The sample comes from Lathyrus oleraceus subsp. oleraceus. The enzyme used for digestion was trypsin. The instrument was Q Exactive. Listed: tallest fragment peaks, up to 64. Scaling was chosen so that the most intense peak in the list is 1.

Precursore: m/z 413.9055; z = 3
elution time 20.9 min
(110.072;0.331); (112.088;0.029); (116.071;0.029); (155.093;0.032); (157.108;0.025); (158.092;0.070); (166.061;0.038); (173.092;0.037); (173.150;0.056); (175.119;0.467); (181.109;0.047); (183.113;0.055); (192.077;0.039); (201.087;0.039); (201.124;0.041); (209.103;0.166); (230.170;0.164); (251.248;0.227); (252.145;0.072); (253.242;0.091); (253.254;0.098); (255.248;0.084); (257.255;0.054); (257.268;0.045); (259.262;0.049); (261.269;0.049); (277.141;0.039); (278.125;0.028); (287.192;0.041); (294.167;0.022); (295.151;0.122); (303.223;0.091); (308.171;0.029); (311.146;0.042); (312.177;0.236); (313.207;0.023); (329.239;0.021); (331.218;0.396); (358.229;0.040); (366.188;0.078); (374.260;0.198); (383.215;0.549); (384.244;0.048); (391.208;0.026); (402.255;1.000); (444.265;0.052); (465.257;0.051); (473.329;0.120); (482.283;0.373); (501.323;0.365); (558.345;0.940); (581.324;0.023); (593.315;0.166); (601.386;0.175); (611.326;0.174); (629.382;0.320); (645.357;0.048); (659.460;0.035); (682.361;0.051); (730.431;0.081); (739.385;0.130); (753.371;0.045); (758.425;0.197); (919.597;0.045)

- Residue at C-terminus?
  R, that is, arginine.

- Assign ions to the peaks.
  175.12 y1 +R | 312.18 y2 +H | 383.22 y3 +A | 482.28 y4 +V | 611.33 y5 +E | 682.36 y6 +A | 739.39 y7 +G | 331.22 b1 +(tmt)-T | 402.26 b2 +A | 501.32 b3 +V | 558.35 b4 +G | 629.38 b5 +A | 758.43 b6 +E | 157.11 y1-18 | 158.09 y1-17 | 294.17 y2-18 | 295.15 y2-17 | 366.19 y3-17 | 465.26 y4-17 | 593.32 y5-18 | 384.24 b2-18 | 303.22 a1 | 374.26 a2 | 473.33 a3 | 601.39 a5 | 730.43 a6 | 173.09 int. AE-28 | 181.11 int. AH-28 | 201.09 int. AE | 209.10 int. AH | 308.17 int. VAH | 110.07 imm H | 112.09 imm R-17 | 230.17 cleaved tag

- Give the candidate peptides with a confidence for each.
  1. (tmt)-TAVGAEVAHR (confident)

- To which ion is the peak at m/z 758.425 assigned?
  m/z 758.425, ion b6, the first 6 residues (TAVGAE), charge 1+.

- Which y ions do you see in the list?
  y1, y2, y3, y4, y5, y6 and y7.

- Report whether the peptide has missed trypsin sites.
  Missed sites: 0.